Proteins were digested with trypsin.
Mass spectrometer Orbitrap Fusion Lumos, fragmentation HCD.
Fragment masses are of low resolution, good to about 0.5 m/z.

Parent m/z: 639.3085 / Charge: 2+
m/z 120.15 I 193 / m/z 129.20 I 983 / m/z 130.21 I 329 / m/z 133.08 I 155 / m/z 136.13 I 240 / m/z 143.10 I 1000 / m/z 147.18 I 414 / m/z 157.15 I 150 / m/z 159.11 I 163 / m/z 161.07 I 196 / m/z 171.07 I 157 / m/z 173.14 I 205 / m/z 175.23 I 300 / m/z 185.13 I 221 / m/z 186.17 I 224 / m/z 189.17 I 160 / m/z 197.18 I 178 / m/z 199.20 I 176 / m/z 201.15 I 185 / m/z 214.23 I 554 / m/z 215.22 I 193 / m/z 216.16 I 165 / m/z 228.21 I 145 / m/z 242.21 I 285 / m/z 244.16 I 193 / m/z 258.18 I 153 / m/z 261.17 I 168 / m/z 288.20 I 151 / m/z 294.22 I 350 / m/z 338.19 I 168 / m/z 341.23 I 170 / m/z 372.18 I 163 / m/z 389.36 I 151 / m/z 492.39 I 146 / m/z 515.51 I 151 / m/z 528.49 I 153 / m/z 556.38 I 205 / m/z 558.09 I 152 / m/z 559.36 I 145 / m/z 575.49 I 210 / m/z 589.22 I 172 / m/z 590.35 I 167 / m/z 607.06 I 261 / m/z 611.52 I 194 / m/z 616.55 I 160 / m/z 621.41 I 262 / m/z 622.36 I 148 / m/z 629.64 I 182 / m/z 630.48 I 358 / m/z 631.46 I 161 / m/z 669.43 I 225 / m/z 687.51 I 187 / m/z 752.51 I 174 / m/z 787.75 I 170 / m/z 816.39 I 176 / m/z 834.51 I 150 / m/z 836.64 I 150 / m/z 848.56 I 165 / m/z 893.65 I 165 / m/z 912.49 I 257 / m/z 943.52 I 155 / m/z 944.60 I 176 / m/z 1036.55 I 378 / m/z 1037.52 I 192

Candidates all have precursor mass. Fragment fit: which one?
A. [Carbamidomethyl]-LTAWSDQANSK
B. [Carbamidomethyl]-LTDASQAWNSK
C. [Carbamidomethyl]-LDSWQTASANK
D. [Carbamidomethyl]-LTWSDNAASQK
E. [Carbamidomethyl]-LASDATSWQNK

E, [Carbamidomethyl]-LASDATSWQNK. Totals of matched b and y ions: 3 for A, 2 for B, 5 for C, 2 for D and 10 for E.

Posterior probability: 85%
Marked peaks:
| m/z | ion |
|---|---|
| 129.20 | y1-18 |
| 143.10 | a1 |
| 147.18 | y1 |
| 159.11 | imm W |
| 171.07 | b1 |
| 214.23 | a2 |
| 242.21 | b2 |
| 244.16 | y2-17 |
| 261.17 | y2 |
| 372.18 | y3-17 |
| 389.36 | y3 |
| 575.49 | y4 |
| 616.55 | b6 |
| 630.48 | parent-18(2+) |
| 834.51 | y7 |
| 1036.55 | y9 |
| 1037.52 | y9+i |